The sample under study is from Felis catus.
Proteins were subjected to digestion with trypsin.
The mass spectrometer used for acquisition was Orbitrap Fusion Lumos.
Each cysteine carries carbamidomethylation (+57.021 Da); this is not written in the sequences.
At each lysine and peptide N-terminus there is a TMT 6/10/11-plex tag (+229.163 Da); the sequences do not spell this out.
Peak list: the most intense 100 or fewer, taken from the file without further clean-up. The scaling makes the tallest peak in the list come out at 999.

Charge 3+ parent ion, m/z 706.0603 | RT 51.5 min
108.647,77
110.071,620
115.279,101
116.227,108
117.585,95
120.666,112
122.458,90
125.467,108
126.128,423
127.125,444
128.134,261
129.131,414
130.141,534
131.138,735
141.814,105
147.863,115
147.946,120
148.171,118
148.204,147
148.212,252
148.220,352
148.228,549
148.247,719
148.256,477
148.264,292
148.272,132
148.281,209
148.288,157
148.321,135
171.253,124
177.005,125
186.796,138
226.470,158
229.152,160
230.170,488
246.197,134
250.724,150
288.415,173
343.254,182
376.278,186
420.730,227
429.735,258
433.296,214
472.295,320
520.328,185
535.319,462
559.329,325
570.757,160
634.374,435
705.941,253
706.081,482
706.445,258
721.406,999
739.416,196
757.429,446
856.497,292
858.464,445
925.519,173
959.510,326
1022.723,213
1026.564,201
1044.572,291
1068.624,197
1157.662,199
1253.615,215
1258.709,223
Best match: LESPTVSTLTHSNSGK - 99%
PTMs: only the fixed ones; Precursor mass error: +0.6 ppm; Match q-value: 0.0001; Protein: Pyrroline-5-carboxylate reductase (PYCR2, A0ABI7WP24); Protein positions: 292-307; Taxon: Felis catus; Measured neutral mass: 2115.159 Da; Stretches of unproven order: P4-T5, S7-T8
Assigned peaks: 376.28 = y(1) | 433.30 = y(2) | 520.33 = y(3) | 634.37 = y(4) | 721.41 = y(5) | 858.46 = y(6) | 429.74 = y(6)^2+ | 959.51 = y(7) | 343.25 = b(1) | 472.30 = b(2) | 559.33 = b(3) | 757.43 = b(5) | 856.50 = b(6) | 1044.57 = b(8) | 1157.66 = b(9) | 1258.71 = b(10) | 420.73 = y(6)-18^2+ | 739.42 = b(5)-18 | 925.52 = b(7)-18 | 1026.56 = b(8)-18 | 110.07 = H immonium | 230.17 = whole tag | 126.13 = tag reporter | 127.13 = tag reporter | 128.13 = tag reporter | 129.13 = tag reporter | 130.14 = tag reporter | 131.14 = tag reporter